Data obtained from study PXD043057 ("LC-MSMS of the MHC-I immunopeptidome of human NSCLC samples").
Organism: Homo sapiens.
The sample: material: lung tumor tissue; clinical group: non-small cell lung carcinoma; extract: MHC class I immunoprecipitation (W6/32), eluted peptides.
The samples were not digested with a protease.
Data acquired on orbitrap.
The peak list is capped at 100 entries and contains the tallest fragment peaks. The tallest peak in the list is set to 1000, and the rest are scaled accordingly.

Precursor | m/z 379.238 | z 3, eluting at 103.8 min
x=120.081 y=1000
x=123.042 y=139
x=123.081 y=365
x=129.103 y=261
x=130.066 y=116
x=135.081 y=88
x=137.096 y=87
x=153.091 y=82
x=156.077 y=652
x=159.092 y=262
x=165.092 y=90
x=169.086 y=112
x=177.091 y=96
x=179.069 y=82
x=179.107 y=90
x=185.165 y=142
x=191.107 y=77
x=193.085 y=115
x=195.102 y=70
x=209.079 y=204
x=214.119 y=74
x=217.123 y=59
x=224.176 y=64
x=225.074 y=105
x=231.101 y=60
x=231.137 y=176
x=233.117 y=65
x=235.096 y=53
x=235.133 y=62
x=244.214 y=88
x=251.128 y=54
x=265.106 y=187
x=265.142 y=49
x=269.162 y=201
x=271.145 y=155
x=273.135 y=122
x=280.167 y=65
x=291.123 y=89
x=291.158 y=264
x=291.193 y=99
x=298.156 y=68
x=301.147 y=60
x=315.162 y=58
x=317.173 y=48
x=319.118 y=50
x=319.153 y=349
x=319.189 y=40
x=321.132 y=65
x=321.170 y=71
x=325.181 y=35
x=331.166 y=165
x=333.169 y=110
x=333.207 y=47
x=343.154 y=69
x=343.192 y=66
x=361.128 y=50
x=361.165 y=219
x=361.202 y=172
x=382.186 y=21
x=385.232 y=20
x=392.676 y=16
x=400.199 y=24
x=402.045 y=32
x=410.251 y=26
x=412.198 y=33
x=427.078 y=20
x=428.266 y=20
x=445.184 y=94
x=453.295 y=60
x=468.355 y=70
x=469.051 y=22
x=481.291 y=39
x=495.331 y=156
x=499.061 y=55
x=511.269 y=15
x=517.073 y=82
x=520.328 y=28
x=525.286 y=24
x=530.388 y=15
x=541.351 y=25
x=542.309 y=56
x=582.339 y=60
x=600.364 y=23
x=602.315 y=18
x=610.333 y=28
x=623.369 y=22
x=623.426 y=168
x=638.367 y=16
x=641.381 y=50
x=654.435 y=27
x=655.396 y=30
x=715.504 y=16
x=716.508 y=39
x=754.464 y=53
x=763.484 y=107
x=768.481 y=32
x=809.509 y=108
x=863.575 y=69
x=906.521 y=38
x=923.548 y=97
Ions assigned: y(1) +H 156.077 | y(2) +L 269.162 | y(4) +LI 495.331 | y(5) +K 623.426 | y(6) +W 809.509 | y(7) +N 923.548 | b(5) 641.381 | b(6) +L 754.464 | y(7)-NH3 906.521 | b(5)-H2O 623.369 | a(2) 185.165 | immonium W 159.092
Best hit: IVNWKLILH, probability 0.99
Modified residues: none
Formula: C56H90N14O11
Calculated mass: 1134.6913 Da
Matched intensity: 20%
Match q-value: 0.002
Source protein: Neuroendocrine convertase 1 (PCSK1, P29120)
Stretches of unproven order: I1-V2